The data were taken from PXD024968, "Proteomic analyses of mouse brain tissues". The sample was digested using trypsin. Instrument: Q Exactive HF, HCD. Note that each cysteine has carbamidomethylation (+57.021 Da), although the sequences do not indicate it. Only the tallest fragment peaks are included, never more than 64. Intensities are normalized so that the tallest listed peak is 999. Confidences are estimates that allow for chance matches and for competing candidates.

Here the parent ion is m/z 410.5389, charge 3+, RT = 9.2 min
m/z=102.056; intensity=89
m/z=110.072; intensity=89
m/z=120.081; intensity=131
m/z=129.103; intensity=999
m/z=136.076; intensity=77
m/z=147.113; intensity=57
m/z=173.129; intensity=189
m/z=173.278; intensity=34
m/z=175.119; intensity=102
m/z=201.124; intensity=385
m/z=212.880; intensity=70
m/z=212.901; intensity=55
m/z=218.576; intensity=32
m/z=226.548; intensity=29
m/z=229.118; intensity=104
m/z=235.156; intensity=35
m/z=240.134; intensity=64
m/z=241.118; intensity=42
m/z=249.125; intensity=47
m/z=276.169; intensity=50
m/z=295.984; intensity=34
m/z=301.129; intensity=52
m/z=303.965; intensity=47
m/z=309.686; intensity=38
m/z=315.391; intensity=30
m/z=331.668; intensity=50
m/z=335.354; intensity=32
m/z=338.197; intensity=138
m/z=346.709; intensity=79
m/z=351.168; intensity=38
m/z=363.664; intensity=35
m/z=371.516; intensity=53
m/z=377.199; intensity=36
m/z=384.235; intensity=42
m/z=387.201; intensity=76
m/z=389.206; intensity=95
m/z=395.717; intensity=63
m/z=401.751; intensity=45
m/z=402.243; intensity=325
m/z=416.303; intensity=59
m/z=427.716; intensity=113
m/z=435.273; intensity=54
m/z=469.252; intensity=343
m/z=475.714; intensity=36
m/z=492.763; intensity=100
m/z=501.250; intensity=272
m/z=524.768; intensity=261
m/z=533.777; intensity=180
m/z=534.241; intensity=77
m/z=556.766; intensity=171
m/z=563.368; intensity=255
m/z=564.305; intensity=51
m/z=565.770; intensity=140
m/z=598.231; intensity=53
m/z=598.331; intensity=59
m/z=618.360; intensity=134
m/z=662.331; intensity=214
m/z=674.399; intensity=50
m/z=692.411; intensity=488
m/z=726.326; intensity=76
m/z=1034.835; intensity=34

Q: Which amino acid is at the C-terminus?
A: Arginine (R).

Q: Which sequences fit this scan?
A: VEFKKM[Oxidation]M[Oxidation]ER
Estimated confidence: 99%

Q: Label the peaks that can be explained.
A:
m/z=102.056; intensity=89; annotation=imm E
m/z=110.072; intensity=89; annotation=n/a
m/z=120.081; intensity=131; annotation=imm F
m/z=129.103; intensity=999; annotation=n/a
m/z=136.076; intensity=77; annotation=n/a
m/z=147.113; intensity=57; annotation=n/a
m/z=173.129; intensity=189; annotation=n/a
m/z=173.278; intensity=34; annotation=n/a
m/z=175.119; intensity=102; annotation=y1
m/z=201.124; intensity=385; annotation=a2
m/z=212.880; intensity=70; annotation=n/a
m/z=212.901; intensity=55; annotation=n/a
m/z=218.576; intensity=32; annotation=n/a
m/z=226.548; intensity=29; annotation=n/a
m/z=229.118; intensity=104; annotation=b2
m/z=235.156; intensity=35; annotation=n/a
m/z=240.134; intensity=64; annotation=n/a
m/z=241.118; intensity=42; annotation=n/a
m/z=249.125; intensity=47; annotation=n/a
m/z=276.169; intensity=50; annotation=n/a
m/z=295.984; intensity=34; annotation=n/a
m/z=301.129; intensity=52; annotation=n/a
m/z=303.965; intensity=47; annotation=n/a
m/z=309.686; intensity=38; annotation=n/a
m/z=315.391; intensity=30; annotation=n/a
m/z=331.668; intensity=50; annotation=y5-CH4SO 2+
m/z=335.354; intensity=32; annotation=n/a
m/z=338.197; intensity=138; annotation=n/a
m/z=346.709; intensity=79; annotation=n/a
m/z=351.168; intensity=38; annotation=n/a
m/z=363.664; intensity=35; annotation=y5 2+
m/z=371.516; intensity=53; annotation=n/a
m/z=377.199; intensity=36; annotation=n/a
m/z=384.235; intensity=42; annotation=n/a
m/z=387.201; intensity=76; annotation=y3-CH4SO
m/z=389.206; intensity=95; annotation=precursor-CH4SO 3+
m/z=395.717; intensity=63; annotation=y6-CH4SO 2+
m/z=401.751; intensity=45; annotation=n/a
m/z=402.243; intensity=325; annotation=n/a
m/z=416.303; intensity=59; annotation=n/a
m/z=427.716; intensity=113; annotation=y6 2+
m/z=435.273; intensity=54; annotation=n/a
m/z=469.252; intensity=343; annotation=y7-CH4SO 2+
m/z=475.714; intensity=36; annotation=n/a
m/z=492.763; intensity=100; annotation=n/a
m/z=501.250; intensity=272; annotation=y7 2+
m/z=524.768; intensity=261; annotation=n/a
m/z=533.777; intensity=180; annotation=n/a
m/z=534.241; intensity=77; annotation=n/a
m/z=556.766; intensity=171; annotation=y8-H2O 2+
m/z=563.368; intensity=255; annotation=n/a
m/z=564.305; intensity=51; annotation=n/a
m/z=565.770; intensity=140; annotation=y8 2+
m/z=598.231; intensity=53; annotation=y4
m/z=598.331; intensity=59; annotation=n/a
m/z=618.360; intensity=134; annotation=n/a
m/z=662.331; intensity=214; annotation=y5-CH4SO
m/z=674.399; intensity=50; annotation=n/a
m/z=692.411; intensity=488; annotation=n/a
m/z=726.326; intensity=76; annotation=y5
m/z=1034.835; intensity=34; annotation=n/a

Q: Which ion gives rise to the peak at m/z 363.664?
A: mz=363.664; ion=y5 2+; description=the last 5 residues (KMMER), charge 2+

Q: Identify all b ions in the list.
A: b2.

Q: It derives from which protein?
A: Myosin-4 (Myh4, Q5SX39), residues 803 to 811; it is shared, with other genes numbering 1.